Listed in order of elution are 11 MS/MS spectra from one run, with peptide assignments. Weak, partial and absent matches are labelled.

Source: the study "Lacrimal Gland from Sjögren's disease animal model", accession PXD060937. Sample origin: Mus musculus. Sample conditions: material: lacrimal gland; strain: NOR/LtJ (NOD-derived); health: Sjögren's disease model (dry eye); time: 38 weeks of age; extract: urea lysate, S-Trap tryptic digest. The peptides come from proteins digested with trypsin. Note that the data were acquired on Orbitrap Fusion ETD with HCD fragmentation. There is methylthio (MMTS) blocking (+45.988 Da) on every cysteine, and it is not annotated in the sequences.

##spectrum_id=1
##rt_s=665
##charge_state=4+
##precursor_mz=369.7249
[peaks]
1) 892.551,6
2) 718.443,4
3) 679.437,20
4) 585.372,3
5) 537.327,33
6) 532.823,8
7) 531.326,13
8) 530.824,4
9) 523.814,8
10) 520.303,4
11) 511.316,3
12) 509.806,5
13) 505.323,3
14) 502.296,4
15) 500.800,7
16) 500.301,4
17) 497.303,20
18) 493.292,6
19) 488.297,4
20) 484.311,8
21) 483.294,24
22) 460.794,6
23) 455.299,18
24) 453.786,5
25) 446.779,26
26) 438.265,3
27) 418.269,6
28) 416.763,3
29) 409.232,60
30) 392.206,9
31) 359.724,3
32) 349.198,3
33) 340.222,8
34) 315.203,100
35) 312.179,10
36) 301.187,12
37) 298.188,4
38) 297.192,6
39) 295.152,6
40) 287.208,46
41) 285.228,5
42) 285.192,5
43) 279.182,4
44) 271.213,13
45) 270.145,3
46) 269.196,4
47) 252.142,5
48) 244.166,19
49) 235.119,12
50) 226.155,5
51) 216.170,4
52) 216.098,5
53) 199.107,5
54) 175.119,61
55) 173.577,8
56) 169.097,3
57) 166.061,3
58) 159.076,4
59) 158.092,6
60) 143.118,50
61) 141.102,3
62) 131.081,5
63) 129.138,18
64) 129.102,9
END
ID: QRALPLVPAAAAAAR (prob. 40%) / something unlisted (prob. 60%)
Peak assignments: {"175.119": "y1", "679.437": "b6", "340.222": "b6(2+)", "158.092": "y1-NH3", "500.301": "b10-H2O(2+)", "500.800": "b10-NH3(2+)"}

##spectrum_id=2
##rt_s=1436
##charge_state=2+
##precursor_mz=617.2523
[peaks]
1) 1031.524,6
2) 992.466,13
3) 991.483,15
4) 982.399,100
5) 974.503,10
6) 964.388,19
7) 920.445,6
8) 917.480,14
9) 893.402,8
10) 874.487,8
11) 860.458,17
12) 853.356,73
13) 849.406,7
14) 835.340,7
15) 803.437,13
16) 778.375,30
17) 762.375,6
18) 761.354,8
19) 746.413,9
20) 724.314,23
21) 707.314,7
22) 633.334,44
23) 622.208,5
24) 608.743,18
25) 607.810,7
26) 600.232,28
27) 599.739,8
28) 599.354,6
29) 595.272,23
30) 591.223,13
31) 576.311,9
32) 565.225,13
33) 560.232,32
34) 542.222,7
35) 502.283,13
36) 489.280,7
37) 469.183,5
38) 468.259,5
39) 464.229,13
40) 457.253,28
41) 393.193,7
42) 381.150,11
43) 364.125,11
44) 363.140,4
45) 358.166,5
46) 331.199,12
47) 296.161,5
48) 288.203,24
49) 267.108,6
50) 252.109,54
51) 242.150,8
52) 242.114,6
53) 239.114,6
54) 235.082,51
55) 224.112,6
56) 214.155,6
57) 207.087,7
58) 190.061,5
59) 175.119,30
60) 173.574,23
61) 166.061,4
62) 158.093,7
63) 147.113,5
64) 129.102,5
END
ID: NHEEEMASMR (prob. 99%)
Monoisotopic mass: 1232.4914 Da
Share of listed intensity explained: 51%
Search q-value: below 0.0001
Peak assignments: {"175.119": "y1", "393.193": "y3", "464.229": "y4", "595.272": "y5", "724.314": "y6", "853.356": "y7", "982.399": "y8", "560.232": "y9(2+)", "252.109": "b2", "381.150": "b3", "158.093": "y1-NH3", "835.340": "y7-H2O", "964.388": "y8-H2O", "235.082": "b2-NH3", "363.140": "b3-H2O", "364.125": "b3-NH3", "622.208": "b5-NH3", "224.112": "a2", "608.743": "precursor-NH3(2+)", "239.114": "int(HE-CO)", "267.108": "int(HE)"}

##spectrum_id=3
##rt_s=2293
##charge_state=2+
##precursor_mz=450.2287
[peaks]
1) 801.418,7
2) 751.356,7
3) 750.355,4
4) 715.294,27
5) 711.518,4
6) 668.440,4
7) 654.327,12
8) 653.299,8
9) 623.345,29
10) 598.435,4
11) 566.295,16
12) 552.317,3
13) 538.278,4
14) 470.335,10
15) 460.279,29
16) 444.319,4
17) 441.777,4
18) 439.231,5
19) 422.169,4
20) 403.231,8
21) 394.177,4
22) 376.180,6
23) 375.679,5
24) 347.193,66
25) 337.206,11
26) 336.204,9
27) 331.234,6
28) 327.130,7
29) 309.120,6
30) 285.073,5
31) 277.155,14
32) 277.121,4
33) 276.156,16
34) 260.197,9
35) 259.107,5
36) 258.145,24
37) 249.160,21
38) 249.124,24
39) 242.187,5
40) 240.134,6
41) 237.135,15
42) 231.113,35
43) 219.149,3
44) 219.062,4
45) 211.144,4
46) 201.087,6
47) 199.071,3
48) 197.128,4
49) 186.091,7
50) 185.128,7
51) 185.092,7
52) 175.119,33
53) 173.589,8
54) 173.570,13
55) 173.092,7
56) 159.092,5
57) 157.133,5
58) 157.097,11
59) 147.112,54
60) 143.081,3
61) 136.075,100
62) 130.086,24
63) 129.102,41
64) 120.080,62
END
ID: EFYIAEK (prob. 99%)
Monoisotopic mass: 898.4436 Da
Share of listed intensity explained: 60%
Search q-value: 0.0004
Peak assignments: {"147.112": "y1", "276.156": "y2", "347.193": "y3", "460.279": "y4", "623.345": "y5", "277.121": "b2", "129.102": "y1-H2O", "130.086": "y1-NH3", "258.145": "y2-H2O", "259.107": "b2-H2O", "422.169": "b3-H2O", "249.124": "a2", "157.133": "int(IA-CO)", "173.092": "int(AE-CO)", "185.128": "int(IA)", "201.087": "int(AE)", "249.160": "int(YI-CO)", "277.155": "int(YI)", "120.080": "F immonium", "136.075": "Y immonium"}

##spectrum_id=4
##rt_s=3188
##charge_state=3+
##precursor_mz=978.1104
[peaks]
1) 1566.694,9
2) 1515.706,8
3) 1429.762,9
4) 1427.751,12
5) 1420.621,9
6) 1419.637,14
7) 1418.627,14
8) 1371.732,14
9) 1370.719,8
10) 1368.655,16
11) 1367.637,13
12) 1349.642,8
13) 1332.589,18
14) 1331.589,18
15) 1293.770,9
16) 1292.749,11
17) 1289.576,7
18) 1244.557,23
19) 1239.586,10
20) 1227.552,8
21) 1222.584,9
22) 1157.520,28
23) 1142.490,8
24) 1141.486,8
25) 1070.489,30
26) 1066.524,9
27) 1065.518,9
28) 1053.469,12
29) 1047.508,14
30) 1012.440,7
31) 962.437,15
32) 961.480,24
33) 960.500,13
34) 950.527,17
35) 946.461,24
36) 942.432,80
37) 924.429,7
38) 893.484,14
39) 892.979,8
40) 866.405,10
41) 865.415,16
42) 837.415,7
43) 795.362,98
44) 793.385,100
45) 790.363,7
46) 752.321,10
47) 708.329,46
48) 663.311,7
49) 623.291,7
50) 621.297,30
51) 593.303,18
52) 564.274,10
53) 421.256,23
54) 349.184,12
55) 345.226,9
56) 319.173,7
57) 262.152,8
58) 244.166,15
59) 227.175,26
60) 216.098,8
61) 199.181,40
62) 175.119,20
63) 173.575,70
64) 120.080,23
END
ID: LLEGEDAHLSSSQFSSSSQFSSGSQSSR (prob. 99%)
Monoisotopic mass: 2931.3119 Da
Share of listed intensity explained: 54%
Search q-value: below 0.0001
Peak assignments: {"175.119": "y1", "262.152": "y2", "349.184": "y3", "564.274": "y5", "621.297": "y6", "708.329": "y7", "795.362": "y8", "942.432": "y9", "1070.489": "y10", "1157.520": "y11", "1244.557": "y12", "1331.589": "y13", "1418.627": "y14", "227.175": "b2", "865.415": "b8", "1065.518": "b10", "1239.586": "b12", "1367.637": "b13", "924.429": "y9-H2O", "1053.469": "y10-NH3", "1047.508": "b10-H2O", "1349.642": "b13-H2O", "199.181": "a2", "837.415": "a8", "216.098": "int(SQ)", "120.080": "F immonium", "1066.524": "b10 isotope", "1332.589": "y13 isotope", "1419.637": "y14 isotope"}

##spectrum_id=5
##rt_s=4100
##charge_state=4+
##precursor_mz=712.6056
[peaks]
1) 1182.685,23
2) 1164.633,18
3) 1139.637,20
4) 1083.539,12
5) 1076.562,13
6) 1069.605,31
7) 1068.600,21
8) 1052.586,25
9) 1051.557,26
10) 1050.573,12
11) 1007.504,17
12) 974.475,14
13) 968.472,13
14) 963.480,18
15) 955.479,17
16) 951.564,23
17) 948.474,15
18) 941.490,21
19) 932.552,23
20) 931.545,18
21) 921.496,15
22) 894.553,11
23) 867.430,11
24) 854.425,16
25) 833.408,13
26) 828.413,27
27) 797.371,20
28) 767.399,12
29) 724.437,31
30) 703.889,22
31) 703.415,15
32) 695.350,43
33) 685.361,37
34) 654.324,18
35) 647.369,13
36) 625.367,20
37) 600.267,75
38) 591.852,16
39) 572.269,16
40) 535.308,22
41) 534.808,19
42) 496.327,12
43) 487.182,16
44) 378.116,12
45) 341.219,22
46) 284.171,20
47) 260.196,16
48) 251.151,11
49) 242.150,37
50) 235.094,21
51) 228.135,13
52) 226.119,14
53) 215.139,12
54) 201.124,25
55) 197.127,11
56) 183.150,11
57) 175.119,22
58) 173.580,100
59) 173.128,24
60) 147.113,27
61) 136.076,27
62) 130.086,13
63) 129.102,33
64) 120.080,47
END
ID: ICDFSNASKPQTIQESTGGIVEVLHK (prob. 90%)
Monoisotopic mass: 2846.3943 Da
Share of listed intensity explained: 26%
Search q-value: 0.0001
Peak assignments: {"147.113": "y1", "284.171": "y2", "496.327": "y4", "625.367": "y5", "724.437": "y6", "242.150": "y6(3+)", "894.553": "y8", "951.564": "y9", "1139.637": "y11", "378.116": "b3", "129.102": "y1-H2O", "130.086": "y1-NH3", "1052.586": "y20-H2O(2+)", "235.094": "a2", "228.135": "int(GGI)", "120.080": "F immonium"}

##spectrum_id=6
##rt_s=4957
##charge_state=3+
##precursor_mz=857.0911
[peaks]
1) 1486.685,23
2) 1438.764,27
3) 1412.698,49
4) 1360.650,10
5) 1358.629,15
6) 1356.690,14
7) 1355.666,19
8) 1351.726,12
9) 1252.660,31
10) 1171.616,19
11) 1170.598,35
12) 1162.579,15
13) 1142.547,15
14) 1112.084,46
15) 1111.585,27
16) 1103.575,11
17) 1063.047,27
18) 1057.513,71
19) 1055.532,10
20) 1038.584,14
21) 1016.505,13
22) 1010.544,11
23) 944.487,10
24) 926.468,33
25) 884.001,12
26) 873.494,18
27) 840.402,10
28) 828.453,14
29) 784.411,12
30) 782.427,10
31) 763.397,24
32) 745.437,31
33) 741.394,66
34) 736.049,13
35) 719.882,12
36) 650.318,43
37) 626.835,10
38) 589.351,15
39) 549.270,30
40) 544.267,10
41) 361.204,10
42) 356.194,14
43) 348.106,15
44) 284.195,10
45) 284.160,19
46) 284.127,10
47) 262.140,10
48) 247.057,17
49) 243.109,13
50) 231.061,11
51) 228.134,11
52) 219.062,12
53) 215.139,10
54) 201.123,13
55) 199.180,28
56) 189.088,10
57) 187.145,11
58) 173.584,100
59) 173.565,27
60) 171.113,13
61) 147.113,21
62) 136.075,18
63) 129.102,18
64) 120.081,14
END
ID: CPTPPMMTLISVGGQHQGVFGLPR (prob. 90%)
Monoisotopic mass: 2568.2473 Da
Share of listed intensity explained: 31%
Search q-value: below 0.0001
Peak assignments: {"589.351": "y5", "745.437": "y7", "873.494": "y8", "1010.544": "y9", "1252.660": "y12", "626.835": "y12(2+)", "1351.726": "y13", "1438.764": "y14", "719.882": "y14(2+)", "1063.047": "y20(2+)", "1111.585": "y21(2+)", "741.394": "y21(3+)", "247.057": "b2", "348.106": "b3", "219.062": "a2", "243.109": "int(GGQ)", "120.081": "F immonium", "1112.084": "y21(2+) isotope"}

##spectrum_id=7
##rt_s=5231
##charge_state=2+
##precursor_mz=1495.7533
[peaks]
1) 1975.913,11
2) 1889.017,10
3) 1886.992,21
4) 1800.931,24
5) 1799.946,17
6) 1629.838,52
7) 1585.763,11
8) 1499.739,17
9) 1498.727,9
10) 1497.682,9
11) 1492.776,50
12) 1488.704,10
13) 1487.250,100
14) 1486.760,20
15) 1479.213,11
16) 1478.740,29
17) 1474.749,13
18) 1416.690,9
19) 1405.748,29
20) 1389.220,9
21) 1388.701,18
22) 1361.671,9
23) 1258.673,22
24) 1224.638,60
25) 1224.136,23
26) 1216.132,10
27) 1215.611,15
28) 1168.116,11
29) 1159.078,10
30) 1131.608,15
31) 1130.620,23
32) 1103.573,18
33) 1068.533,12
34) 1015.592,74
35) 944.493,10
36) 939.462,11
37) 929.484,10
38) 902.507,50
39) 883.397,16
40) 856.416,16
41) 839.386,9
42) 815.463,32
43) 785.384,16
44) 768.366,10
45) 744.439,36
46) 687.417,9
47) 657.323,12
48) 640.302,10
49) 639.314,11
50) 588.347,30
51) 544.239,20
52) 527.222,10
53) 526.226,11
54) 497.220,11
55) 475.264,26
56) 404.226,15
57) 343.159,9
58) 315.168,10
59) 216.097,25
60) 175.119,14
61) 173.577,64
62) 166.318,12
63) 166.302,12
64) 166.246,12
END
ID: SQVNDLQATFSGIHSFQDLSAGVLAQTR (prob. 99%)
Monoisotopic mass: 2989.4894 Da
Share of listed intensity explained: 70%
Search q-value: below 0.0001
Peak assignments: {"175.119": "y1", "404.226": "y3", "475.264": "y4", "588.347": "y5", "687.417": "y6", "744.439": "y7", "902.507": "y9", "1015.592": "y10", "1130.620": "y11", "1258.673": "y12", "1405.748": "y13", "1492.776": "y14", "1629.838": "y15", "1799.946": "y17", "1886.992": "y18", "1103.573": "y21(2+)", "1224.136": "y23(2+)", "216.097": "b2", "315.168": "b3", "544.239": "b5", "657.323": "b6", "785.384": "b7", "856.416": "b8", "1361.671": "b13", "1498.727": "b14", "1585.763": "b15", "1975.913": "b18", "1474.749": "y14-H2O", "1159.078": "y22-NH3(2+)", "1215.611": "y23-NH3(2+)", "526.226": "b5-H2O", "639.314": "b6-H2O", "640.302": "b6-NH3", "839.386": "b8-NH3", "939.462": "b9-H2O", "1486.760": "precursor-H2O(2+)", "1487.250": "precursor-NH3(2+)", "343.159": "int(NDL)", "1224.638": "y23(2+) isotope"}

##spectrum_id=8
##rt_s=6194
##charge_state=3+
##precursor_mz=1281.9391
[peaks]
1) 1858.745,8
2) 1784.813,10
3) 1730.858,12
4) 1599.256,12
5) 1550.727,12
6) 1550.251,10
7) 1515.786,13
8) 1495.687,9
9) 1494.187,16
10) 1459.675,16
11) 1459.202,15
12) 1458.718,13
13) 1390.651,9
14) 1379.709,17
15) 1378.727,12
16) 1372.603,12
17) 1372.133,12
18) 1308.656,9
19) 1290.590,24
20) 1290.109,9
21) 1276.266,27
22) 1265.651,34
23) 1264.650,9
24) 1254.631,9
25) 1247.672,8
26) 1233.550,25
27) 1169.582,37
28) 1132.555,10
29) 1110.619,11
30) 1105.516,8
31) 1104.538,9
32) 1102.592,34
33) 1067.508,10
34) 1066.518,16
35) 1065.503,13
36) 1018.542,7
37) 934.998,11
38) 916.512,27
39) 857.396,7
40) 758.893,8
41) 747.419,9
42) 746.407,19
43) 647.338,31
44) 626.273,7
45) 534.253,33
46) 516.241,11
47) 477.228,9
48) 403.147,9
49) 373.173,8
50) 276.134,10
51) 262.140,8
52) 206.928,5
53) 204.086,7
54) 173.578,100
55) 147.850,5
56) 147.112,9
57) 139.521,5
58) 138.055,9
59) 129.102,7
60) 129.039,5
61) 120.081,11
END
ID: ASEDLQNVAHNSLMAMAEETGEHLYWGLVLGSQDK (prob. 90%)
Monoisotopic mass: 3842.7880 Da
Share of listed intensity explained: 44%
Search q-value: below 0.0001
Peak assignments: {"147.112": "y1", "262.140": "y2", "477.228": "y4", "534.253": "y5", "647.338": "y6", "746.407": "y7", "916.512": "y9", "1102.592": "y10", "1265.651": "y11", "1378.727": "y12", "1515.786": "y13", "1066.518": "y19(2+)", "1494.187": "y27(2+)", "403.147": "b4", "857.396": "b8", "1065.503": "b10", "1233.550": "b23(2+)", "1599.256": "b29(2+)", "129.102": "y1-H2O", "373.173": "y3-NH3", "516.241": "y5-H2O", "626.273": "b6-H2O", "1276.266": "precursor-NH3(3+)"}

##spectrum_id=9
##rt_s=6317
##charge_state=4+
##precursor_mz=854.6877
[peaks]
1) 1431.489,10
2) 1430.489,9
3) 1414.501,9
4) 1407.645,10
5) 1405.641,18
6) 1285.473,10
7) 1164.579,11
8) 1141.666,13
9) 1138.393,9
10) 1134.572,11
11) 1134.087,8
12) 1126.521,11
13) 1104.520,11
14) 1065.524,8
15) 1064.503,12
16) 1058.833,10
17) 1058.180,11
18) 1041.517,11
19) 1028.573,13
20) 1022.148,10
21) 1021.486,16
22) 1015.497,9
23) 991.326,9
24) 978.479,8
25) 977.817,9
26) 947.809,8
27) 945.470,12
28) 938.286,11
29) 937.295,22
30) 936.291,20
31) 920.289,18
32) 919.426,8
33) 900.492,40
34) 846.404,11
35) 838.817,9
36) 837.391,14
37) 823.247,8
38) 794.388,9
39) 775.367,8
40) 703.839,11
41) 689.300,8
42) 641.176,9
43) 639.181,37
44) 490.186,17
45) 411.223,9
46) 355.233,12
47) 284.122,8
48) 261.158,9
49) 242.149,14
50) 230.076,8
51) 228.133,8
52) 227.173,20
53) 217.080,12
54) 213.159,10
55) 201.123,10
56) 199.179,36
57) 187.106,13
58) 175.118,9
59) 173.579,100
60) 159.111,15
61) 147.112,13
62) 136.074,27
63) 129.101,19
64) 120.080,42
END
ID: ILQMEEEYIHQLCEDIIQLKPDVVITEK (prob. 60%) / something unlisted (prob. 40%)
Peak assignments: {"147.112": "y1", "900.492": "y8", "1028.573": "y9", "1141.666": "y10", "1134.087": "y19(2+)", "227.173": "b2", "355.233": "b3", "129.101": "y1-H2O", "1405.641": "b23-NH3(2+)", "199.179": "a2", "136.074": "Y immonium"}

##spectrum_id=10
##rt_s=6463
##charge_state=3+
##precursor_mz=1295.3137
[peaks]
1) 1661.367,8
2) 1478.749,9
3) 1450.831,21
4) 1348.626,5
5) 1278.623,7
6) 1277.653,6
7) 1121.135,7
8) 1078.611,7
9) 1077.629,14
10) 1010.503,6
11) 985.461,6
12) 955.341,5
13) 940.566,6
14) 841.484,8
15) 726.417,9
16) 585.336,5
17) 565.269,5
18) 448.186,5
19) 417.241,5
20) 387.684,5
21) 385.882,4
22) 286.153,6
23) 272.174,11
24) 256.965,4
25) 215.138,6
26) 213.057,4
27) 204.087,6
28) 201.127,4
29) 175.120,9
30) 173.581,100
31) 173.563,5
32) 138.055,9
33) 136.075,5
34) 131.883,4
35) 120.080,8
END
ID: SGSSFVGQLFNQHMDVFYLFEPLYHVQNTLIPR (prob. 90%)
Monoisotopic mass: 3882.9192 Da
Share of listed intensity explained: 27%
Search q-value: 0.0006
Peak assignments: {"175.120": "y1", "272.174": "y2", "940.566": "y8", "1077.629": "y9", "1450.831": "y12", "565.269": "b6", "1010.503": "b10", "448.186": "b5-H2O", "120.080": "F immonium", "136.075": "Y immonium"}

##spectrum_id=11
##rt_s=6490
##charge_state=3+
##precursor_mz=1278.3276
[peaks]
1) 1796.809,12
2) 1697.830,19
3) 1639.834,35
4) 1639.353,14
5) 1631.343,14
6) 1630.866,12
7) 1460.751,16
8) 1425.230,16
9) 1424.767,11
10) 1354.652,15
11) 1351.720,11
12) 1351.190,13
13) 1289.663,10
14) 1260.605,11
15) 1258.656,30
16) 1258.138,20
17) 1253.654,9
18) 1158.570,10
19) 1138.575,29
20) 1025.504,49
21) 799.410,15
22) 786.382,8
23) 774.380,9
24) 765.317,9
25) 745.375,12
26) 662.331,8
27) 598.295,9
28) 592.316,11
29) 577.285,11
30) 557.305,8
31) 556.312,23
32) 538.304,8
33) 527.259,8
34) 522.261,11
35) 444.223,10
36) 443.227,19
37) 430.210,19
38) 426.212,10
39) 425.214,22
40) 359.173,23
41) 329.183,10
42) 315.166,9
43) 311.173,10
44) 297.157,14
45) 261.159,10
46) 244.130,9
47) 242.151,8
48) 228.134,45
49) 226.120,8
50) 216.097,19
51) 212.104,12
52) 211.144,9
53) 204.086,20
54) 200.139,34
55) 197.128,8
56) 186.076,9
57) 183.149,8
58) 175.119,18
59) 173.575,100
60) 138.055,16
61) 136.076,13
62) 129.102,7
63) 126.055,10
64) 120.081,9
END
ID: NLSQLPNFAFSVPLAYFLLSQQTDLPEHELSSAR (prob. 90%)
Monoisotopic mass: 3831.9472 Da
Share of listed intensity explained: 45%
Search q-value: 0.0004
Peak assignments: {"175.119": "y1", "799.410": "y7", "1025.504": "y9", "1138.575": "y10", "1354.652": "y12", "1697.830": "y15", "1258.138": "y22(2+)", "1351.190": "y24(2+)", "1639.353": "y29(2+)", "228.134": "b2", "315.166": "b3", "443.227": "b4", "556.312": "b5", "297.157": "b3-H2O", "425.214": "b4-H2O", "538.304": "b5-H2O", "200.139": "a2", "311.173": "int(LSQ-H2O)", "329.183": "int(LSQ)", "359.173": "int(PNF)", "430.210": "int(PNFA)", "592.316": "int(PLAYF)", "120.081": "F immonium", "136.076": "Y immonium"}